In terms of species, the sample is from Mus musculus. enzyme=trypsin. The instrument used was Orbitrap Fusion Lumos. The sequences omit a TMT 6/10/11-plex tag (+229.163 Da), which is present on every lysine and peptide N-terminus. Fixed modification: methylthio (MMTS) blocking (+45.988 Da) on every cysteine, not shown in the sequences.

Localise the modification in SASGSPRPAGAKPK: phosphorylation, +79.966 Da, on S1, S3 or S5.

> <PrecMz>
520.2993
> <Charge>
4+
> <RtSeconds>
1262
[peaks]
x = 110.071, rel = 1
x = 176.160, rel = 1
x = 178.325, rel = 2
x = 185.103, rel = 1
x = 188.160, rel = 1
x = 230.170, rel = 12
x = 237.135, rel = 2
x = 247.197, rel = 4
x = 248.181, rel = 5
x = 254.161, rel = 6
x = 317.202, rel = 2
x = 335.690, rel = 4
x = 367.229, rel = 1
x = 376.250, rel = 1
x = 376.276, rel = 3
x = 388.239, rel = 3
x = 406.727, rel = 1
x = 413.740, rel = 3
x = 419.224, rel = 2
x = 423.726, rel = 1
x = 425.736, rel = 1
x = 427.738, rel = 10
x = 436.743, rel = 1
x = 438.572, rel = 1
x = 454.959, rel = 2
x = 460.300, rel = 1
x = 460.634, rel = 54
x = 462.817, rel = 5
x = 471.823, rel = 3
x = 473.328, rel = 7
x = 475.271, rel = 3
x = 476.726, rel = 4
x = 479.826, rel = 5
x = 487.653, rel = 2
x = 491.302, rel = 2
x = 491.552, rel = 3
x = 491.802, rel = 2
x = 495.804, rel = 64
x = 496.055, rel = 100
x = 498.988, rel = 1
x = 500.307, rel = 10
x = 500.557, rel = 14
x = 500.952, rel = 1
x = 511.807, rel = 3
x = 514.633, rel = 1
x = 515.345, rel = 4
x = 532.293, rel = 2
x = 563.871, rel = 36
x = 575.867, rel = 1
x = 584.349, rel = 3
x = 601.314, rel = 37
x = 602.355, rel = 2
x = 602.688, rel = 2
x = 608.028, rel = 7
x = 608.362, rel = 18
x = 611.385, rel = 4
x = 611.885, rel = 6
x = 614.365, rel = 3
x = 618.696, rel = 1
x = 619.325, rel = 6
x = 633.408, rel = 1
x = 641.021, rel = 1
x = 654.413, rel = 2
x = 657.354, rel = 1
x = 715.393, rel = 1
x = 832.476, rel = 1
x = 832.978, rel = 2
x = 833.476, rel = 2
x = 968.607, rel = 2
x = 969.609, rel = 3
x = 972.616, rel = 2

S5 accounts for b3 at 475.271 and b4 at 532.293, which S3 cannot do. The fragment evidence, b2 at 388.239, b3 at 475.271 and b4 at 532.293, agrees with S5 but not with S1. Site = S5; peptide = SASGS(ph)PRPAGAKPK.

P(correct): 99%
Fragment annotation: whole tag (230.170); internal PR (254.161); b1 (317.202); y7^3 (376.250); y1 (376.276); b2 (388.239); b7-H3PO4^2 (427.738); y9^3 (460.634); y2 (473.328); b3 (475.271); b7^2 (476.726); y5^2 (479.826); precursor-H3PO4^4 (495.804); precursor-H3PO4^4+i (496.055); y6^2 (515.345); b4 (532.293); y7^2 (563.871); b5-H3PO4 (601.314); y8-NH3^2 (633.408); internal PAGAK (654.413)